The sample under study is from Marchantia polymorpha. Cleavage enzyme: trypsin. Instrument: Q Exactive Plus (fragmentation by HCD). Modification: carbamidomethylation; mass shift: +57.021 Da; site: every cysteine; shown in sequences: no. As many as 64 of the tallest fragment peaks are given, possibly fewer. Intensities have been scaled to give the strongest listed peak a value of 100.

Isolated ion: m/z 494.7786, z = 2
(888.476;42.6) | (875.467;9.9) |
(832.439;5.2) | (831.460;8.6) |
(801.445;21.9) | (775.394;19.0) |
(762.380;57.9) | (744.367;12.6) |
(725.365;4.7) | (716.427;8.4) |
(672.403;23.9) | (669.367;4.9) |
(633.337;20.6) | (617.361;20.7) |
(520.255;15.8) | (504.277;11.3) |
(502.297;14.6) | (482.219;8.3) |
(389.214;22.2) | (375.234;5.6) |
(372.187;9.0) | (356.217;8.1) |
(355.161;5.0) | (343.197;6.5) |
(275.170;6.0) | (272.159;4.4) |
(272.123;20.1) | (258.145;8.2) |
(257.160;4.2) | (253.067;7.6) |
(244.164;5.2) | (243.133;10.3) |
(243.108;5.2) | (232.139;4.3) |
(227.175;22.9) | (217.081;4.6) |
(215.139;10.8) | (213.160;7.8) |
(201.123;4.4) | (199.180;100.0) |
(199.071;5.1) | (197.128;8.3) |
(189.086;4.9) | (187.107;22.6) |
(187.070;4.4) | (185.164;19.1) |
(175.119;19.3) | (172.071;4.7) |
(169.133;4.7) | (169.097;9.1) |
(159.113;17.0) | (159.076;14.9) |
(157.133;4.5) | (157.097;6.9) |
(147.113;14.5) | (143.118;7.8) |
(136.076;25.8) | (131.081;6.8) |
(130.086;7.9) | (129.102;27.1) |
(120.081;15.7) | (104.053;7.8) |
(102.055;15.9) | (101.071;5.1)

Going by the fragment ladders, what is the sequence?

Precursor at m/z 494.7786 and 2+, hence neutral mass 987.543 Da.

Starting from water plus a proton (19.018), the y series reads from the C-terminus:
y1 147.113: +128.095 = K
y2 275.170: +128.057 = Q
y3 389.214: +114.044 = N
y4 520.255: +131.041 = M
y5 633.337: +113.082 = L/I
y6 762.380: +129.043 = E
y7 875.467: +113.087 = L/I
Step from the final y ion to the whole peptide (MH+): 113.08 = L/I

The b ions, taken from the N-terminus, build up from a proton (1.007):
b2 227.175: +226.168 = a gap consistent with L/I + L/I
b3 356.217: +129.042 = E

matched_peptide = LIELMNQK; calculated_mass = 987.542 Da. These steps cannot tell L from I.

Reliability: 99%
Annotated peaks: [(199.180, "a2"), (762.380, "y6"), (129.102, "y1-H2O"), (227.175, "b2"), (389.214, "y3"), (633.337, "y5"), (102.055, "imm(E)"), (520.255, "y4"), (147.113, "y1"), (744.367, "y6-H2O"), (875.467, "y7"), (372.187, "y3-NH3"), (258.145, "y2-NH3"), (356.217, "b3"), (130.086, "y1-NH3"), (104.053, "imm(M)"), (275.170, "y2"), (101.071, "imm(Q)"), (257.160, "y2-H2O")]
Probably mixed in: VGDVIESIR [z=2] - b2 157.097, y1 175.119, b3 272.123, y3 375.234, y4 504.277, y5 617.361, y6 716.427, y7 831.460, y8 888.476